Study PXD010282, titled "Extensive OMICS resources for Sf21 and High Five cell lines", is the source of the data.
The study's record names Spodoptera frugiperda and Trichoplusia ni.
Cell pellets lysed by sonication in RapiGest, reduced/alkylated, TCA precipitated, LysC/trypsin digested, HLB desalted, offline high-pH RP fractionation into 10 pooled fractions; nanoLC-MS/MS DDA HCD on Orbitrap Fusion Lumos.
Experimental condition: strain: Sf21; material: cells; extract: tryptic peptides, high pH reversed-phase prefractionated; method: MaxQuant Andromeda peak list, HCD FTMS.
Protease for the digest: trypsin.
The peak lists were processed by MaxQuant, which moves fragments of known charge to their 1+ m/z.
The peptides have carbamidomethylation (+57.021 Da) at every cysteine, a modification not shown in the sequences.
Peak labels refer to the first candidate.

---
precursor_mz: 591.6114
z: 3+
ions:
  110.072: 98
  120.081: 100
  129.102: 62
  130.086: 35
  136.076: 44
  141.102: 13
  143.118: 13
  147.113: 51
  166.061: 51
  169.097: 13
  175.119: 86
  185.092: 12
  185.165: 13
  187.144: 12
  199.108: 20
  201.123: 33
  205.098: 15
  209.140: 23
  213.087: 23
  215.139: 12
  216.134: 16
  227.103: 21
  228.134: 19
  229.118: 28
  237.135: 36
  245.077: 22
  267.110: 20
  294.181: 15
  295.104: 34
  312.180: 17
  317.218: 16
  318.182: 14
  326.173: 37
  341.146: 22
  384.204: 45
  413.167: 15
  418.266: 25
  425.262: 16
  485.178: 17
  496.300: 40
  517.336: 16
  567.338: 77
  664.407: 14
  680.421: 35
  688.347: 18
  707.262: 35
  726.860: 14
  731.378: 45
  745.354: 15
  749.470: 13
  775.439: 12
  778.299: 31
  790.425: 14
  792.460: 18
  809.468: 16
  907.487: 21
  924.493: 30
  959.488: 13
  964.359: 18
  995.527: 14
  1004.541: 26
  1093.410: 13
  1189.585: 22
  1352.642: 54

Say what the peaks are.
175.119	y1 +R
312.180	y2 +H
425.262	y3 +L
496.300	y4 +A
567.338	y5 +A
680.421	y6 +L
809.468	y7 +E
924.493	y8 +D
995.527	y9 +A
166.061	b1 +[Formyl]-H
295.104	b2 +E
707.262	b6
778.299	b7 +A
964.359	b9 +AD
1093.410	b10 +E
267.110	a2
413.167	internal PAED
110.072	imm(H)

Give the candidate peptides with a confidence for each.
[Formyl]-HEPAEDAADELAALHR
P(correct): 0.85
Could also be: anything else - 0.15

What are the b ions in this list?
b1, b2, b6, b7, b9 and b10.